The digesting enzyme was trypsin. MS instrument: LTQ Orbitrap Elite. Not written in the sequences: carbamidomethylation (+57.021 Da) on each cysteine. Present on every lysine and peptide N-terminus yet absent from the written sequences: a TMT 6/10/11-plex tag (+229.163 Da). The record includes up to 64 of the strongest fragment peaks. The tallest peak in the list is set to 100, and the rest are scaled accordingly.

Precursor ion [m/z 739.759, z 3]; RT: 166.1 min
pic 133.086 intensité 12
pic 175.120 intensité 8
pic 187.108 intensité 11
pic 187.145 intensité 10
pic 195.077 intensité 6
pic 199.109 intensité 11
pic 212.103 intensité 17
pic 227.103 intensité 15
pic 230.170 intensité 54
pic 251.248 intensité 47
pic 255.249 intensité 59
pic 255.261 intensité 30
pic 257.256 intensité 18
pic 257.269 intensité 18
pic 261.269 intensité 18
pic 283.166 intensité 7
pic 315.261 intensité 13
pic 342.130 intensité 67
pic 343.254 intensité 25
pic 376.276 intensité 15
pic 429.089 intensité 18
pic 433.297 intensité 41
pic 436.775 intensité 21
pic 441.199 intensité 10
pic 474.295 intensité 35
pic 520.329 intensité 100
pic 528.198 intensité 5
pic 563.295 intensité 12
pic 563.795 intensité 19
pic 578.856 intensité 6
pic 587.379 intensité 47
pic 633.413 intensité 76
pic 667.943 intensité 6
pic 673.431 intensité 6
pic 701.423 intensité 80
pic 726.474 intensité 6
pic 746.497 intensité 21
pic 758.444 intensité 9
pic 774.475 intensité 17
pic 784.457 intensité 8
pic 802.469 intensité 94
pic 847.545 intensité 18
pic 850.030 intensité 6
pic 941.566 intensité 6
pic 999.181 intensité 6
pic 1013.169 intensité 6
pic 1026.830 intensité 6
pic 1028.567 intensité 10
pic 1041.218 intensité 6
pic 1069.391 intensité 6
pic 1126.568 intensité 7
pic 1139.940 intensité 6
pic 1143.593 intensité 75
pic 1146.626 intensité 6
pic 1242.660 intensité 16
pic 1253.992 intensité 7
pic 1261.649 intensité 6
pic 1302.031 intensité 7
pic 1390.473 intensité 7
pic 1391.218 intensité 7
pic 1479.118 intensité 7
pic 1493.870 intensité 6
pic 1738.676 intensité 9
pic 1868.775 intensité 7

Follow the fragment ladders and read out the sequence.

For precursor m/z 739.759 and charge 3+: neutral mass 2216.255 Da.

y series, C-terminal end first, starting from the mass of water plus a proton (19.018):
y1 376.276: +357.258 = K(+229.16)
y2 433.297: +57.021 = G
y3 520.329: +87.032 = S
y4 633.413: +113.084 = L/I
y5 746.497: +113.084 = L/I
y6 847.545: +101.048 = T
Subtracting the last y ion from MH+: 1369.72 = a gap that this step does not resolve

The b ions, taken from the N-terminus, build up from a proton (1.007):
b1 343.254: +342.247 = L/I with the terminal +229.16
b2 474.295: +131.041 = M
b3 587.379: +113.084 = L/I
b4 701.423: +114.044 = N
b5 802.469: +101.046 = T
b7 1028.567: +226.098 = a gap that fits E + P (order open)
b8 1143.593: +115.026 = D
b9 1242.660: +99.067 = V

Between the cleavages of b 1242.660 and y 847.545, by the precursor mass: 128.06 = Q

That gives LMLNT[226.098 Da]DVQTLLSGK; these steps do not settle the rest. I and L are not distinguished.

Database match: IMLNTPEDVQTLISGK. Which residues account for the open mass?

226.098 Da is PE, whose residues add up to 226.095.
Its calculated mass is 2216.249 Da, and the precursor gives 2216.255.

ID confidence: 99%
Peaks accounted for: {"internal-TP": 199.109, "internal-PE": 227.103, "whole tag": 230.170, "a1": 315.261, "internal-PED": 342.130, "b1": 343.254, "y1": 376.276, "y2": 433.297, "internal-PEDV": 441.199, "b2": 474.295, "y3": 520.329, "b3": 587.379, "y4": 633.413, "a4": 673.431, "b4": 701.423, "y5": 746.497, "a5": 774.475, "b5-18": 784.457, "b5": 802.469, "y6": 847.545, "b7": 1028.567, "b8-17": 1126.568, "b8": 1143.593, "b9": 1242.660}